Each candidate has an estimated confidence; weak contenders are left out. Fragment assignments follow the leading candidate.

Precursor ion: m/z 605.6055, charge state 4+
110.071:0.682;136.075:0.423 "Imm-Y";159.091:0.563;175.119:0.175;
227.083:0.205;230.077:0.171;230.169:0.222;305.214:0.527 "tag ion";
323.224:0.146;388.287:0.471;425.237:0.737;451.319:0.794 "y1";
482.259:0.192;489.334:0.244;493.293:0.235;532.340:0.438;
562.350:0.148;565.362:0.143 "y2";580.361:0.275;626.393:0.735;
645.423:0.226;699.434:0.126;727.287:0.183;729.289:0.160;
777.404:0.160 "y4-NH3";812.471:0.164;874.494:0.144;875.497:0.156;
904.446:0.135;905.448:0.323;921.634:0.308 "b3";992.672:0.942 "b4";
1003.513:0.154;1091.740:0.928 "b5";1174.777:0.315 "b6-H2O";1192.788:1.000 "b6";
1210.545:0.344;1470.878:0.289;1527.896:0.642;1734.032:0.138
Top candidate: (tmtpro)-K(tmtpro)LAAVTYNGVDNNK(tmtpro)
Certainty: highly likely
Mods: a TMTpro tag on the N-terminus, a TMTpro tag on K1 and a TMTpro tag on K14 | Formula: C89[13C]21H182N22[15N]6O31 | Monoisotopic mass: 2418.4052 Da | Precursor mass error: -5.1 ppm | Bonds covered: 6 of 13 | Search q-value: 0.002 | Measured neutral mass: 2418.393 Da | Residues the ladder does not order: K1-A3, Y7-N12

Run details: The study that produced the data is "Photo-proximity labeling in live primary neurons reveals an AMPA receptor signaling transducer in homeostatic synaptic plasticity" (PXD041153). The sample was obtained from Rattus norvegicus. Conditions of this sample: material: primary neurons. Enzymatic digestion was performed using trypsin. For these measurements the instrument was Orbitrap Exploris 480. Charge deconvolution was applied to those fragments whose charge was readable.